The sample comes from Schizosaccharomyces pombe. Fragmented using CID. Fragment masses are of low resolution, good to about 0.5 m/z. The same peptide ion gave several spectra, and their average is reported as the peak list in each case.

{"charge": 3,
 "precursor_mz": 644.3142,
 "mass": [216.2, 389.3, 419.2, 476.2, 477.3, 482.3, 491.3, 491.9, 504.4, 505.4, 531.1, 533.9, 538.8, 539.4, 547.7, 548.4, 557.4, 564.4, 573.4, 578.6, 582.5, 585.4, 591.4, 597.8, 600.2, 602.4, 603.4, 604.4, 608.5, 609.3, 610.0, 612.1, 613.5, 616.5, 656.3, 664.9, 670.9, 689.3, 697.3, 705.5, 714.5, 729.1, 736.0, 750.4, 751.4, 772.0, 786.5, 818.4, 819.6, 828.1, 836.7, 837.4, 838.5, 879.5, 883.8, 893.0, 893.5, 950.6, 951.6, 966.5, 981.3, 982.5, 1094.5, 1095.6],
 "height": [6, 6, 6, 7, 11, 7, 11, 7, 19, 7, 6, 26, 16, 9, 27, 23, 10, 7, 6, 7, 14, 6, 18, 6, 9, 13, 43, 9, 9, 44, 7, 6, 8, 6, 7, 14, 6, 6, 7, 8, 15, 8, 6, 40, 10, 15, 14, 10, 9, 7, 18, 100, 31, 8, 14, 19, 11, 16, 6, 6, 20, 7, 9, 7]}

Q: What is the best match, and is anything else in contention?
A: SKEDAASEYISFVDELK (prob. 0.99)

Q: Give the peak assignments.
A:
389.3  y3
504.4  y4
603.4  y5
750.4  y6
837.4  y7
950.6  y8
557.4  y9 2+
216.2  b2
531.1  b5
602.4  b6
689.3  b7
818.4  b8
981.3  b9
491.3  b9 2+
1094.5  b10
547.7  b10 2+
591.4  b11 2+
664.9  b12 2+
714.5  b13 2+
772.0  b14 2+
836.7  b15 2+
893.0  b16 2+
482.3  b9-H2O 2+
538.8  b10-H2O 2+
582.5  b11-H2O 2+
505.4  y4 M+1
604.4  y5 M+1
751.4  y6 M+1
838.5  y7 M+1
951.6  y8 M+1

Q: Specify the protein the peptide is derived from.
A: Putative acyl-CoA-binding protein (SPBC1539.06, Q9Y7Z3), residues 65 to 81.

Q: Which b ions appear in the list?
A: b2, b5, b6, b7, b8, b9, b10, b11, b12, b13, b14, b15 and b16.

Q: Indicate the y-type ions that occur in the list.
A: y3, y4, y5, y6, y7, y8 and y9.

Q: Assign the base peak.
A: The annotation at m/z 837.4 is y7, which stands for the last 7 residues (SFVDELK), charge 1+.